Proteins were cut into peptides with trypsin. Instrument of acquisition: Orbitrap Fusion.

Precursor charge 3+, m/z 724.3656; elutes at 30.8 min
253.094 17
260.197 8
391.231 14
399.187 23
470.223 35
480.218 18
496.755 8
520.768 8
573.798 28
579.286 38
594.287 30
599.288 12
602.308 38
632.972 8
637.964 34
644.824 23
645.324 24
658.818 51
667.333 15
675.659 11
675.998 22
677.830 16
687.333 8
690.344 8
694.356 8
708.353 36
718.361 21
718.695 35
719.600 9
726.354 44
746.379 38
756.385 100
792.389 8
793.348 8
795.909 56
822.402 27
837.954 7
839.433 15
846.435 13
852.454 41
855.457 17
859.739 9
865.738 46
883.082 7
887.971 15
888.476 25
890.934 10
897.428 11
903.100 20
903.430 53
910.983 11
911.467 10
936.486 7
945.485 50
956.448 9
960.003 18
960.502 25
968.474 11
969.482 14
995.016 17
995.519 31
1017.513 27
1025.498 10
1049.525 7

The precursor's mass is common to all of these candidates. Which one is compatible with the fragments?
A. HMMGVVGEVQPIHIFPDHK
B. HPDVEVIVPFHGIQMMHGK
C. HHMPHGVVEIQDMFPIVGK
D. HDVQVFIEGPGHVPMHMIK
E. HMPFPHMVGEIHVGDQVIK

The answer is D.

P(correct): 99%
Peak labels:
253.094 b2
260.197 y2
391.231 y3
480.218 b4
496.755 y8 2+
573.798 y10 2+
579.286 b5
602.308 y11 2+
658.818 b12 2+
708.353 b13 2+
718.361 precursor-H2O 3+
718.695 precursor-NH3 3+
726.354 b6
756.385 y6
822.402 b15 2+
839.433 b7
846.435 y15 2+
855.457 y7
890.934 b16 2+
956.448 b17 2+
960.003 y17 2+
960.502 y17 2+ 13C
968.474 b8
1017.513 y18 2+
1025.498 b9
1049.525 y9